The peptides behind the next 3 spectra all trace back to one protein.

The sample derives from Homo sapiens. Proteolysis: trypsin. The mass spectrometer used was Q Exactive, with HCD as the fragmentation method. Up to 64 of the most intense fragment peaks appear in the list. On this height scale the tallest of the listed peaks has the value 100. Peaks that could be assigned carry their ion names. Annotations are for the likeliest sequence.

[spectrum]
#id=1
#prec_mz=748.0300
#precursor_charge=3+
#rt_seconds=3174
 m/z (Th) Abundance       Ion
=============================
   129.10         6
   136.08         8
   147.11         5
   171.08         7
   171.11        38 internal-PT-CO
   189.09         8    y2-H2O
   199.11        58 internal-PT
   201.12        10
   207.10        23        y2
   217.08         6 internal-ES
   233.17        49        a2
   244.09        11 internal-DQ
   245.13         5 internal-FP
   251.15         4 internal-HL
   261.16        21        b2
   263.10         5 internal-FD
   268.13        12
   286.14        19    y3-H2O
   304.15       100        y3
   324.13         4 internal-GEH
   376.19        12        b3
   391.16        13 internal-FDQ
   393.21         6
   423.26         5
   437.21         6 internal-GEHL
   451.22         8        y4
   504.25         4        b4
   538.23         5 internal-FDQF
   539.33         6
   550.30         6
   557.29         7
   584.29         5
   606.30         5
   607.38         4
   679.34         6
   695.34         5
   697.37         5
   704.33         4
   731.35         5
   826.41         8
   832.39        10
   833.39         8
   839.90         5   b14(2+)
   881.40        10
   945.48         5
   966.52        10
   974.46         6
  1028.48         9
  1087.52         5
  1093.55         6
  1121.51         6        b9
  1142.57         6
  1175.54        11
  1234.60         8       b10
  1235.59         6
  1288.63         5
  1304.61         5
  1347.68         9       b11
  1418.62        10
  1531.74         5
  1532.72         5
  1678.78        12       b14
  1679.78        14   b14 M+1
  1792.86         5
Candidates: {"LFDQFFGEHLLESDLFPTS": "99%"}

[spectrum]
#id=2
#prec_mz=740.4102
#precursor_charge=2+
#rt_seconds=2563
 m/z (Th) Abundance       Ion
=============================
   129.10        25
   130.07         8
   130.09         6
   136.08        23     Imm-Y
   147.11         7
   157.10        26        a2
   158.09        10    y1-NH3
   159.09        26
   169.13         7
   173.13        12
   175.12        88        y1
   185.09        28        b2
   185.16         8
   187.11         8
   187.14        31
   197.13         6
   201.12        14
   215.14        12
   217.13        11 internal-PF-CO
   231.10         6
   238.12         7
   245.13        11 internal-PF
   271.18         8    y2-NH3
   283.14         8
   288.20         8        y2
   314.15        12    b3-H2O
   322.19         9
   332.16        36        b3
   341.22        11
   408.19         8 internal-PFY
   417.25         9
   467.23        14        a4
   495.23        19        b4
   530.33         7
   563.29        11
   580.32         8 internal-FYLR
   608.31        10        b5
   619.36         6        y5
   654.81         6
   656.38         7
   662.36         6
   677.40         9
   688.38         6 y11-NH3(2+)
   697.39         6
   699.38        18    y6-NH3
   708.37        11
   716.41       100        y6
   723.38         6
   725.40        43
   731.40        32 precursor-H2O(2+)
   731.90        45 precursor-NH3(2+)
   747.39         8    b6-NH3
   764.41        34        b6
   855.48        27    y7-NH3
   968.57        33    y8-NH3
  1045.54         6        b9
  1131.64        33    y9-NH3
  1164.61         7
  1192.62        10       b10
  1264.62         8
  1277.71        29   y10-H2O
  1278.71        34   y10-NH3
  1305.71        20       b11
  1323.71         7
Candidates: {"SPFYLRPPSFLR": "99%"}

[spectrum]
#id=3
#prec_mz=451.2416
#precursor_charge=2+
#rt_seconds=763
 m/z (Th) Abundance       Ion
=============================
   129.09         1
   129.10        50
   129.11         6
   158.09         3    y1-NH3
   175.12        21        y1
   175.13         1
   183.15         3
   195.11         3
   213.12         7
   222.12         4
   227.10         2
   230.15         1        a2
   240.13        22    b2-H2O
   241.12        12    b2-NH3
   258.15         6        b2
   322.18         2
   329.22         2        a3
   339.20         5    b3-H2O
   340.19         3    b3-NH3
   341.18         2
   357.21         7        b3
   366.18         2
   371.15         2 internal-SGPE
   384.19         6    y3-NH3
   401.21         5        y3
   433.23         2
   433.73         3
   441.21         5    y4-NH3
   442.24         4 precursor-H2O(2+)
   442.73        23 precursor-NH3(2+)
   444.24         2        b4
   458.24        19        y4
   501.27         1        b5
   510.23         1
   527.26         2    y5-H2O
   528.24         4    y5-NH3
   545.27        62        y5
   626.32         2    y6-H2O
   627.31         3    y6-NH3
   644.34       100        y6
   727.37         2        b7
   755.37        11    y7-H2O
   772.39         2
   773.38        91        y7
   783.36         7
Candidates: {"KQ[Deamidated]VSGPER": "99%"}

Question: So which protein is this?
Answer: Alpha-crystallin B chain (CRYAB, P02511).

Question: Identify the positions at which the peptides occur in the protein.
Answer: LFDQFFGEHLLESDLFPTS (23-41), SPFYLRPPSFLR (45-56), KQVSGPER (150-157).

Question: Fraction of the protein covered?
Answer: 39 of 175 amino acid residues (22%).